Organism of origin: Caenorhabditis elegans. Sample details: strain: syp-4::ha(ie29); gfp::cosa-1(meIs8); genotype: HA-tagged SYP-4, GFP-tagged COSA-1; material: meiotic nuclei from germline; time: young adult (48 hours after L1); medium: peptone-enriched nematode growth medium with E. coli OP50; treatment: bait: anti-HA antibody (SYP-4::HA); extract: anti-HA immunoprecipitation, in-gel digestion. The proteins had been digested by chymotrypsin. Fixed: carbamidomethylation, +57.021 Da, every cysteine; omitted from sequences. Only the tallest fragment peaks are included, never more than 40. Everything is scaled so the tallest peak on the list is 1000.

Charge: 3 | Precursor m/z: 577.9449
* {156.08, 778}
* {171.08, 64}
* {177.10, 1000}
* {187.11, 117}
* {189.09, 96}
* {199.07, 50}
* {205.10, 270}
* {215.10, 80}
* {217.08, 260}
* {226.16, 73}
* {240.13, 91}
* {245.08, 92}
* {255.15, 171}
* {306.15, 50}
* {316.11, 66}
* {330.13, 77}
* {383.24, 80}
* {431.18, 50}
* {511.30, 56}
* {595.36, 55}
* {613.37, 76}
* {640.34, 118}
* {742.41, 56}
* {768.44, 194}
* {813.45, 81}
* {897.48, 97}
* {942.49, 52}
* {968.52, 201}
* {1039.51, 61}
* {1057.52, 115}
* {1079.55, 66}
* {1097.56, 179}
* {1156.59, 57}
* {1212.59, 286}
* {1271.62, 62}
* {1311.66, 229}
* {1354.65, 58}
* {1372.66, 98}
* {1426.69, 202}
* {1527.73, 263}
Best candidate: GFTDVDEAEKEQKVH, near certain, 99%
Chemical formula: C74H114N20O28; Backbone bonds with an ion: 13 of 14; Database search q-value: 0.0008; Specificity: one end was not made by the enzyme; Residues whose order the peaks leave open: G1-F2
What each peak is: y1 156.08, a2 177.10, internal-DV-CO 187.11, internal-TD-CO 189.09, internal-TD-H2O 199.07, b2 205.10, internal-DV 215.10, internal-TD 217.08, internal-DE 245.08, y2 255.15, b3 306.15, internal-DEA 316.11, internal-DVD 330.13, y3 383.24, internal-TDVD 431.18, y4 511.30, y5 640.34, y6 768.44, y7 897.48, y8 968.52, y9-H2O 1079.55, y9 1097.56, y10 1212.59, y11 1311.66, y12 1426.69, y13 1527.73